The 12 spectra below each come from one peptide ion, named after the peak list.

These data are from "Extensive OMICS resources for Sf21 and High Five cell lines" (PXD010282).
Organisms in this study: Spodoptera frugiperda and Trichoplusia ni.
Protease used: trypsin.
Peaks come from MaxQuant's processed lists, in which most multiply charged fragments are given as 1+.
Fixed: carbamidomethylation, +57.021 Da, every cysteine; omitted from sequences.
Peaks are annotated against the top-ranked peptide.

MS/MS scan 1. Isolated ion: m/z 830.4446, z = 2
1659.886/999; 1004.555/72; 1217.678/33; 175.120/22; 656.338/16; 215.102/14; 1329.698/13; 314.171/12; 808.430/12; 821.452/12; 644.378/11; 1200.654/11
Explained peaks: 175.120 -> y1, 1004.555 -> y9, 1217.678 -> y11, 215.102 -> b2, 314.171 -> b3, 656.338 -> b6, 1200.654 -> y11-NH3, 1329.698 -> y12-NH3, 1659.886 -> precursor
Peptide call: (+42.01)-ATVEGRPAQYGVTLR 0.90
Modified residues: acetylation on the N-terminus
Backbone bonds with an ion: 5 of 14

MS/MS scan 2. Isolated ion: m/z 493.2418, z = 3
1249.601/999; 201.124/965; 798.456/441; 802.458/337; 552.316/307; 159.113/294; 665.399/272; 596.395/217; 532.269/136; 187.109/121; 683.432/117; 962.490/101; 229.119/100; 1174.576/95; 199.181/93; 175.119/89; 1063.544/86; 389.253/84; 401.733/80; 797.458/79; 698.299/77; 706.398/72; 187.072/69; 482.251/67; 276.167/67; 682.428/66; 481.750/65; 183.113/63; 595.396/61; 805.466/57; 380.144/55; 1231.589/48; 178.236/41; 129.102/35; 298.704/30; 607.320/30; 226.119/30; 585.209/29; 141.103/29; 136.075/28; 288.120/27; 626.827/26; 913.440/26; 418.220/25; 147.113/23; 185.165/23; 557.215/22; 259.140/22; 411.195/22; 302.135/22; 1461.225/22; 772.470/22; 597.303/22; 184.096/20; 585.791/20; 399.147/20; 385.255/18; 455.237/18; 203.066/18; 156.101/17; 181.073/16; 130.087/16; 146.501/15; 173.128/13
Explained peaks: 175.119 -> y1, 276.167 -> y2, 389.253 -> y3, 552.316 -> y4, 665.399 -> y5, 802.458 -> y6, 401.733 -> y6(2+), 962.490 -> y7, 481.750 -> y7(2+), 1063.544 -> y8, 532.269 -> y8(2+), 1249.601 -> y10, 229.119 -> b2, 259.140 -> y2-NH3, 1174.576 -> y9-H2O, 1231.589 -> y10-H2O, 201.124 -> a2, 187.072 -> GE internal, 288.120 -> GET internal, 399.147 -> TCH internal, 136.075 -> Y immonium, 482.251 -> y7(2+) isotope
Peptide call: DLGETCHLYITR 0.99
Modified residues: only the fixed ones
Backbone bonds with an ion: 9 of 11
Taxon: Trichoplusia ni

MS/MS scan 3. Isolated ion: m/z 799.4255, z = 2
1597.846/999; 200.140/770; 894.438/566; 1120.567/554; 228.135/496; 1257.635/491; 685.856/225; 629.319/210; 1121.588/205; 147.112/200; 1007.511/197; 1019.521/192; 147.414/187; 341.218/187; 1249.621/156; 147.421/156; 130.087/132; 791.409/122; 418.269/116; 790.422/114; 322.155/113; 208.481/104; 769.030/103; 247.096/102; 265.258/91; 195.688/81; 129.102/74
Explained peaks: 147.112 -> y1, 418.269 -> y4, 1019.521 -> y9, 1120.567 -> y10, 1257.635 -> y11, 629.319 -> y11(2+), 685.856 -> y12(2+), 228.135 -> b2, 341.218 -> b3, 129.102 -> y1-H2O, 130.087 -> y1-NH3, 200.140 -> a2, 790.422 -> precursor-H2O(2+), 1597.846 -> precursor
Peptide call: NILHTEETIETAVK 0.90
Modified residues: none
Backbone bonds with an ion: 6 of 13

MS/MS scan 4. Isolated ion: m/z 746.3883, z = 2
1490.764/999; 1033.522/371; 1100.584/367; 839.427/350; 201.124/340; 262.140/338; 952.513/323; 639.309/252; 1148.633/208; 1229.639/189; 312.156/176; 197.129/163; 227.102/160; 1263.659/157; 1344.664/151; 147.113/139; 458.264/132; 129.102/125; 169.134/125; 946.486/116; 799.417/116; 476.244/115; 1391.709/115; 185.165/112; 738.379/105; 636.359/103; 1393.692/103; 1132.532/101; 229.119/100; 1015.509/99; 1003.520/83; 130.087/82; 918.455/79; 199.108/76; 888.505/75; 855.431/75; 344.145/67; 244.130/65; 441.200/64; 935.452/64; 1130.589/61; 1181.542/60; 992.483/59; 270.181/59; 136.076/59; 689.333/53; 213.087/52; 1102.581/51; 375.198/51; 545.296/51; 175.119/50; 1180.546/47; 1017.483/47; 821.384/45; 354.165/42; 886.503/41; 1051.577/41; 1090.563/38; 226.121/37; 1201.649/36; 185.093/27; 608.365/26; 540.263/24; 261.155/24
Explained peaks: 147.113 -> y1, 261.155 -> y2, 375.198 -> y3, 476.244 -> y4, 639.309 -> y5, 738.379 -> y6, 839.427 -> y7, 952.513 -> y8, 1051.577 -> y9, 1148.633 -> y10, 1263.659 -> y11, 229.119 -> b2, 344.145 -> b3, 441.200 -> b4, 540.263 -> b5, 129.102 -> y1-H2O, 130.087 -> y1-NH3, 244.130 -> y2-NH3, 201.124 -> a2, 312.156 -> DPV internal, 136.076 -> Y immonium
Peptide call: DIDPVITVYTNNK 0.99
Modified residues: none
Backbone bonds with an ion: 11 of 12

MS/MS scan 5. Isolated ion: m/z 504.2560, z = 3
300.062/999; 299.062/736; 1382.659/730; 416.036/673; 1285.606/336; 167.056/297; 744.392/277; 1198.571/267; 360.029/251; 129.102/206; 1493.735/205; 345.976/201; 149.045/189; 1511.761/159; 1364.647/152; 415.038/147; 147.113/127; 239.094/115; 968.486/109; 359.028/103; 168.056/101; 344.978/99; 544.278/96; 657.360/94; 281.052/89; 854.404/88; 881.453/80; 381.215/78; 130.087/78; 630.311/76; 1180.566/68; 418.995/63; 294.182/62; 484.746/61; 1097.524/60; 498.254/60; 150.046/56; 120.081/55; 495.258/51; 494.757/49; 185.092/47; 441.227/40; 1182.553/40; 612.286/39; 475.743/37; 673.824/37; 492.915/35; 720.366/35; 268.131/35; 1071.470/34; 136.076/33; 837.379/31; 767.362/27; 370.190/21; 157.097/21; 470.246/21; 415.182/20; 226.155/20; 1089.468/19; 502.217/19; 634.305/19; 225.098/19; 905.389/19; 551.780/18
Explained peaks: 147.113 -> y1, 294.182 -> y2, 381.215 -> y3, 544.278 -> y4, 657.360 -> y5, 744.392 -> y6, 881.453 -> y7, 441.227 -> y7(2+), 968.486 -> y8, 484.746 -> y8(2+), 1097.524 -> y9, 1198.571 -> y10, 1285.606 -> y11, 1382.659 -> y12, 226.155 -> b2, 157.097 -> b3(2+), 630.311 -> b6, 767.362 -> b7, 854.404 -> b8, 1364.647 -> b12, 129.102 -> y1-H2O, 130.087 -> y1-NH3, 475.743 -> y8-H2O(2+), 1180.566 -> y10-H2O, 634.305 -> y11-H2O(2+), 837.379 -> b8-NH3, 673.824 -> b12-H2O(2+), 498.254 -> precursor-H2O(3+), 415.182 -> PSTE internal, 502.217 -> PSTES internal, 120.081 -> F immonium, 136.076 -> Y immonium
Peptide call: KPSTESHSLYSFK 0.99
Modified residues: none
Backbone bonds with an ion: 12 of 12
Taxon: Trichoplusia ni

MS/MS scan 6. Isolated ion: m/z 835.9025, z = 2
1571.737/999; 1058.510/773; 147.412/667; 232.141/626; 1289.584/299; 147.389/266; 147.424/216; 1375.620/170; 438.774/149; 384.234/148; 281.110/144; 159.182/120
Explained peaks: 232.141 -> y2, 1058.510 -> y10, 1289.584 -> y13, 1571.737 -> y16
Peptide call: VPGQGSSPSELDAVDGR 0.90
Modified residues: none
Backbone bonds with an ion: 4 of 16
Taxon: Trichoplusia ni

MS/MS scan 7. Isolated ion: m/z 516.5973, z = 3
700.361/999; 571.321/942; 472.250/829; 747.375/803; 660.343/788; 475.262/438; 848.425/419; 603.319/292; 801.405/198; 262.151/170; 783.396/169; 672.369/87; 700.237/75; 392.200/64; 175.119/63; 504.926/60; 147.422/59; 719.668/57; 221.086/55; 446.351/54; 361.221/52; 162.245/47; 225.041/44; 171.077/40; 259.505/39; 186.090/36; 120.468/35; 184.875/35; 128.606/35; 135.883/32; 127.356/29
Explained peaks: 175.119 -> y1, 262.151 -> y2, 361.221 -> y3, 475.262 -> y4, 603.319 -> y5, 660.343 -> y6, 747.375 -> y7, 848.425 -> y8, 472.250 -> b4, 571.321 -> b5, 700.361 -> b6, 801.405 -> b7, 783.396 -> b7-H2O, 392.200 -> b7-H2O(2+), 672.369 -> a6
Peptide call: RLSDVETSGQNVSR 0.99
Modified residues: none
Backbone bonds with an ion: 10 of 13
Taxon: Trichoplusia ni

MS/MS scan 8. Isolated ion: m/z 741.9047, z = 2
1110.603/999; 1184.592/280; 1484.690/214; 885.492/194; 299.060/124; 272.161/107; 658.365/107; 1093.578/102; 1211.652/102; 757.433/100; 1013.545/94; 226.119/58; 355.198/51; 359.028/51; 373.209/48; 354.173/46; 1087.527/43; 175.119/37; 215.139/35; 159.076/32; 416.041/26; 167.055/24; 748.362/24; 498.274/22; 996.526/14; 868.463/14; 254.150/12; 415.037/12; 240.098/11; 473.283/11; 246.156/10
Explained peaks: 175.119 -> y1, 246.156 -> y2, 473.283 -> y4, 658.365 -> y6, 757.433 -> y7, 885.492 -> y8, 1013.545 -> y9, 1110.603 -> y10, 1211.652 -> y11, 159.076 -> b2, 272.161 -> b3, 373.209 -> b4, 868.463 -> y8-NH3, 996.526 -> y9-NH3, 1093.578 -> y10-NH3, 254.150 -> b3-H2O, 355.198 -> b4-H2O, 215.139 -> LT internal, 226.119 -> PQ internal
Peptide call: TGLTPQQVNANLAR 0.99
Modified residues: none
Backbone bonds with an ion: 10 of 13
Taxon: Trichoplusia ni

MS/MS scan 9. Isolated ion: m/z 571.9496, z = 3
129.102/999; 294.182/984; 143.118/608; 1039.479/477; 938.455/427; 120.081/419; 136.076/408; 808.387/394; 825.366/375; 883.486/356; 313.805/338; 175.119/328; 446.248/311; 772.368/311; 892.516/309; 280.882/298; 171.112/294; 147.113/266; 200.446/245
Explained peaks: 147.113 -> y1, 294.182 -> y2, 825.366 -> y7, 938.455 -> y8, 772.368 -> y13(2+), 171.112 -> b2, 129.102 -> y1-H2O, 143.118 -> a2, 120.081 -> F immonium
Peptide call: VADFNKTIEESADFK 0.90
Modified residues: none
Backbone bonds with an ion: 5 of 14

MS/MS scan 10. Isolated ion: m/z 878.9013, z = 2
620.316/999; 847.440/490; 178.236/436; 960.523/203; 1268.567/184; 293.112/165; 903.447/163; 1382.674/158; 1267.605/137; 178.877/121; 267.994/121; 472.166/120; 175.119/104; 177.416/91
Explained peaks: 175.119 -> y1, 620.316 -> y5, 847.440 -> y7, 960.523 -> y8, 472.166 -> b5-H2O
Peptide call: TSDADCFINIPGQYR 0.90
Modified residues: only the fixed ones
Backbone bonds with an ion: 4 of 14
Taxon: Trichoplusia ni

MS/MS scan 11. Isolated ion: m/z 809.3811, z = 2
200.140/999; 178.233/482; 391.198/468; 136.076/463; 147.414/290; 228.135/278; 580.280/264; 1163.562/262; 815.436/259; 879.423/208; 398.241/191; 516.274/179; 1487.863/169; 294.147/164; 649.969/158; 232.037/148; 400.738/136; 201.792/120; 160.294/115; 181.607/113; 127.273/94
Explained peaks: 294.147 -> y2, 580.280 -> y5, 879.423 -> y8, 228.135 -> b2, 391.198 -> b3, 516.274 -> y5-CH4SO, 1163.562 -> y11-CH4SO, 200.140 -> a2, 136.076 -> Y immonium
Peptide call: NLYSNFGEIGQTM(+15.99)K 0.90
Modified residues: oxidation on M13
Backbone bonds with an ion: 5 of 13

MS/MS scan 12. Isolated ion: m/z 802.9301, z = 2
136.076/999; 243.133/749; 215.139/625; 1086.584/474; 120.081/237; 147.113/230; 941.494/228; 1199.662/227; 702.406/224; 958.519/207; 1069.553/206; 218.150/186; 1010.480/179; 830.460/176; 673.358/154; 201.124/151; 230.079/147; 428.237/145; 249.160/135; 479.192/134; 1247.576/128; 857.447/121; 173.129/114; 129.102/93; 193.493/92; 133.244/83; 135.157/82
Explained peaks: 147.113 -> y1, 218.150 -> y2, 702.406 -> y6, 830.460 -> y7, 958.519 -> y8, 1086.584 -> y9, 1199.662 -> y10, 243.133 -> b2, 129.102 -> y1-H2O, 201.124 -> y2-NH3, 941.494 -> y8-NH3, 1069.553 -> y9-NH3, 673.358 -> y11-NH3(2+), 215.139 -> a2, 136.076 -> Y immonium
Peptide call: ELYLQQQLELEAK 0.99
Modified residues: none
Backbone bonds with an ion: 8 of 12